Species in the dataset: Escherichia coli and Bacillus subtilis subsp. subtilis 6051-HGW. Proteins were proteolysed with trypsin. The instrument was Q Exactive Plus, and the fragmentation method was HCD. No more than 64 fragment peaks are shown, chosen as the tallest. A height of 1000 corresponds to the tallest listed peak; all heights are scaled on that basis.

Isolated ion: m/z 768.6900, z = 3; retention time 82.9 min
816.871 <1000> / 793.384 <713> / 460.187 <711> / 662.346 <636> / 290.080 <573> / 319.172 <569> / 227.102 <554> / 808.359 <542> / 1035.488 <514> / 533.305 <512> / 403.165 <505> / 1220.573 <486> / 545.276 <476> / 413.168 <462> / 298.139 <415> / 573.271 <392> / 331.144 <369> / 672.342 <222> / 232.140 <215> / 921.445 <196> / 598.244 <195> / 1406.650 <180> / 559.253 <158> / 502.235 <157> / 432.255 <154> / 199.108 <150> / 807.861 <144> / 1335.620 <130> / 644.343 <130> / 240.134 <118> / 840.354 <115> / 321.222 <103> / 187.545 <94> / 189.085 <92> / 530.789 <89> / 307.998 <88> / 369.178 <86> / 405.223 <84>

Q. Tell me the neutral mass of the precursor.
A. Neutral mass = 3 × (m/z − 1.00728) = 2303.048 Da.

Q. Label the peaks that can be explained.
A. y(2)+ +GR 232.140 | y(3)+ +S 319.172 | y(4)+ +L 432.255 | y(5)+ +T 533.305 | y(6)+ +E 662.346 | y(7)+ +M 793.384 | y(8)+ +Q 921.445 | y(9)+ +N 1035.488 | y(11)+ +GQ 1220.573 | y(13)+ +AD 1406.650 | y(15)++ +PE 816.871 | b(3)+ +GIC[Carbamidomethyl] 331.144 | b(4)+ +E 460.187 | b(5)+ +I 573.271 | b(6)+ +V 672.342 | y(6)-H2O+ 644.343 | y(15)-H2O++ 807.861 | y(15)-NH3++ 808.359 | a(5)+ 545.276 | internal PE-CO 199.108 | internal PE 227.102 | internal C[Carbamidomethyl]E 290.080 | internal PEA 298.139 | internal IC[Carbamidomethyl]E 403.165 | internal PEAD 413.168 | internal C[Carbamidomethyl]EIV 502.235 | internal PEADGQ 598.244

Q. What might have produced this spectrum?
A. GIC[Carbamidomethyl]EIVPEADGQNQMETLSGR
Chance of being right: 0.99

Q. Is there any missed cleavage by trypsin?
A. None were missed.